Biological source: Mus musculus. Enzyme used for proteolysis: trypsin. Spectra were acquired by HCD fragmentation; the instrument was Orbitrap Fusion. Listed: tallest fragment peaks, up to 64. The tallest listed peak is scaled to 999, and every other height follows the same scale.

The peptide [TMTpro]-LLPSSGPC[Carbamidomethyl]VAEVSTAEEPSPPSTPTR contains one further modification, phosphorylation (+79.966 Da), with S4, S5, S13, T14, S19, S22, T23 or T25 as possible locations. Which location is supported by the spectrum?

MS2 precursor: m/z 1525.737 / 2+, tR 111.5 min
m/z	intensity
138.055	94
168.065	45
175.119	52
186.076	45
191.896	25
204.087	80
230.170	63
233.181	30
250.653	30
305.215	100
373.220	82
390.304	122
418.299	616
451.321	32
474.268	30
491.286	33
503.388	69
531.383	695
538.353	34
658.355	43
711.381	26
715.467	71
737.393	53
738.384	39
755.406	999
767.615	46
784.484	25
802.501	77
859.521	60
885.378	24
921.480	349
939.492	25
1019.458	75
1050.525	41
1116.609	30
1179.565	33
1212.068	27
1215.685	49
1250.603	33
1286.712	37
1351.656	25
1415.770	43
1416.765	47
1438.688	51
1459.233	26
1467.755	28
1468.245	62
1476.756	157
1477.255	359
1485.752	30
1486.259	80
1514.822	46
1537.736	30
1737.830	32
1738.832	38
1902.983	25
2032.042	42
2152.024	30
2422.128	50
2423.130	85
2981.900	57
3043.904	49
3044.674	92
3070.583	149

The modified residue is S19: [TMTpro]-LLPSSGPC[Carbamidomethyl]VAEVSTAEEPS[Phospho]PPSTPTR. Fits S19, not S22: y6 at 658.355 and y7 at 755.406. The ions y4 at 474.268, y6 at 658.355 and y7 at 755.406 fit S19 and not T23. The ion evidence from y9 at 1019.458, b16 at 1902.983 and b17 at 2032.042 matches a modified S19 and not a modification on T14.

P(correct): 99%
Fragment annotation: y1 175.119, whole tag 305.215, y3 373.220, a1 390.304, b1 418.299, y4 474.268, a2 503.388, b2 531.383, y6 658.355, b4 715.467, y7-H2O 737.393, y7-NH3 738.384, y7 755.406, b5-H2O 784.484, b5 802.501, b6 859.521, y9-H3PO4 921.480, y9 1019.458, y10-H3PO4 1050.525, b8 1116.609, y11-H3PO4 1179.565, b9 1215.685, y12-H3PO4 1250.603, b10 1286.712, y13-H3PO4 1351.656, y14-H3PO4 1438.688, p-H3PO4++ 1476.756, p-H3PO4++ M+1 1477.255, b12 1514.822, y17-H3PO4 1737.830, y17-H3PO4 M+1 1738.832, b16 1902.983, b17 2032.042, y24-H3PO4 2422.128, y24-H3PO4 M+1 2423.130